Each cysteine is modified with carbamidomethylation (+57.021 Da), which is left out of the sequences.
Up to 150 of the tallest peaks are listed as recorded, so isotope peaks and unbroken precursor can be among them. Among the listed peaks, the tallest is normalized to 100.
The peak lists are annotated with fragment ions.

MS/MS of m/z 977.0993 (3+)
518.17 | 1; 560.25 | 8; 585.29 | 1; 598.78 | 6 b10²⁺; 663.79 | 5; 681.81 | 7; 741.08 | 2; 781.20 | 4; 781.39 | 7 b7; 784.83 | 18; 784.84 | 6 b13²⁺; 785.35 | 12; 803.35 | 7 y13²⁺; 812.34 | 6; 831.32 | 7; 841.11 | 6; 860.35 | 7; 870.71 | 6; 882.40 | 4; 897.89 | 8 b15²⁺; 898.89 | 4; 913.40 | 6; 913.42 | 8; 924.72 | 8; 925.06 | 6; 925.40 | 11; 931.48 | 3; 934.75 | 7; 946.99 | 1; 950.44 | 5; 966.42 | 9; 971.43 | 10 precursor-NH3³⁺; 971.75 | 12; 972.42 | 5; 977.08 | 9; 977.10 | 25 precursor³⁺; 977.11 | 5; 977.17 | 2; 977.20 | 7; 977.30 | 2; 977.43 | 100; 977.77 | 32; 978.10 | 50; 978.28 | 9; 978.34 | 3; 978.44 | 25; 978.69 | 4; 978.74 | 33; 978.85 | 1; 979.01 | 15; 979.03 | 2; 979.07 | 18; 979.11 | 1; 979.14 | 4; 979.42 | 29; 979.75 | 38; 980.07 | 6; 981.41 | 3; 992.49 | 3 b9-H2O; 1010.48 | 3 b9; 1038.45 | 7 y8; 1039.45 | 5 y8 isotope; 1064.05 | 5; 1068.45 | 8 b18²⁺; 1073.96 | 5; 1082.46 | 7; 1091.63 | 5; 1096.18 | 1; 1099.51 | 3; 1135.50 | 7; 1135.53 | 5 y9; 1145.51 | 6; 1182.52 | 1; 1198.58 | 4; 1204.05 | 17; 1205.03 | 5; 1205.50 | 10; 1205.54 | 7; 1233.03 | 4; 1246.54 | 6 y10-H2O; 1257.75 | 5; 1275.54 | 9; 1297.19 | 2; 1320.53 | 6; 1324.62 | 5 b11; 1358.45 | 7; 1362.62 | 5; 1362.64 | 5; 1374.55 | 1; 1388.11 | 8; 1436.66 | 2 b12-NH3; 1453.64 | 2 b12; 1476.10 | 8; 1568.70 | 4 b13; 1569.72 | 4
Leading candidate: ERAPEPTTQWQEDPEPEDQNLYEK
Posterior probability: 90%
Mods: none | Calculated monoisotopic mass: 2928.3050 Da | Precursor error: -9.9 ppm | Intensity explained: 14% | Observed mass: 2928.276 Da | Order not fixed by the main ion series: E1-T7, T8-Q9, P14-E15, E17-D18, Q19-K24

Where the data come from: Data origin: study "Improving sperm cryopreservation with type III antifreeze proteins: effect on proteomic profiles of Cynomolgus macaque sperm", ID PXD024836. The study asks how antifreeze protein III (AFP III) protects cynomolgus macaque sperm during cryopreservation. Sperm proteomes of three groups were compared: fresh sperm, sperm frozen-thawed without AFP III, and sperm frozen-thawed with 0.1 µg/ml AFP III. Experimental condition: organism: Macaca fascicularis; material: sperm. Digestion of the proteins employed trypsin. Note that the instrument was timsTOF Pro.